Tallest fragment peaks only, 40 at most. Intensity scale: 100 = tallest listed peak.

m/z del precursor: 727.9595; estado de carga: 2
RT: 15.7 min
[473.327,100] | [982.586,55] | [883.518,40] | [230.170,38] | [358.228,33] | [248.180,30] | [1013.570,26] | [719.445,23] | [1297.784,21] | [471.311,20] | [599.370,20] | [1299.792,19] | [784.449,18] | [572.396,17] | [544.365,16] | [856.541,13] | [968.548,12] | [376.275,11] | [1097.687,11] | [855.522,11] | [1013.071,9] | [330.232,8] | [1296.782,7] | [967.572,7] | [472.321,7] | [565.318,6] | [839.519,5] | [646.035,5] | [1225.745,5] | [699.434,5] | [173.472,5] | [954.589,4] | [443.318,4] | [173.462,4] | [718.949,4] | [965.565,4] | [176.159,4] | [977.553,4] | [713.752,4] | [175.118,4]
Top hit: (tmt)-QIQQGVVPK(tmt) [99%]
Monoisotopic mass: 1453.9022 Da | Precursor mass error: +1.5 ppm | Share of listed intensity explained: 70% | Bond coverage: 7 of 8 | Protein: Pro-apoptotic serine protease NMA111 (CTHT_0039280, G0S3Y1) | Residues: 757-765 | Protein's organism: Chaetomium thermophilum | Precursor neutral mass: 1453.904 Da
Marked peaks: 376.275 (y1 +K(tmt)), 473.327 (y2 +P), 572.396 (y3 +V), 856.541 (y6 +QGV), 1097.687 (y8 +IQ), 358.228 (b1 +(tmt)-Q), 471.311 (b2 +I), 599.370 (b3 +Q), 784.449 (b5 +QG), 883.518 (b6 +V), 982.586 (b7 +V), 839.519 (y6-NH3), 967.572 (y7-NH3), 965.565 (b7-NH3), 330.232 (a1), 443.318 (a2), 855.522 (a6), 954.589 (a7), 718.949 (precursor-H2O²⁺), 719.445 (precursor-NH3²⁺), 230.170 (intact tag)

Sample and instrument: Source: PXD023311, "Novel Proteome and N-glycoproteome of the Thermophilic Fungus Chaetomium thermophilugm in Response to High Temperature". Sample from Thermochaetoides thermophila. The study asks how the thermophilic fungus Chaetomium thermophilum adapts to high temperature. Mycelia grown for 3 days at the minimum, optimum and maximum growth temperatures (30, 50 and 55 °C) were compared by TMT-labelled quantitative proteomics and HILIC-enriched N-glycoproteomics. Sample details: strain: CGMCC 3.17990; material: mycelium; medium: CCM medium; time: 3 days growth; temperature: 30, 50 and 55 °C mixed in one TMT set; fraction: 16. Digest: trypsin. MS/MS on Q Exactive Plus, fragmentation by HCD.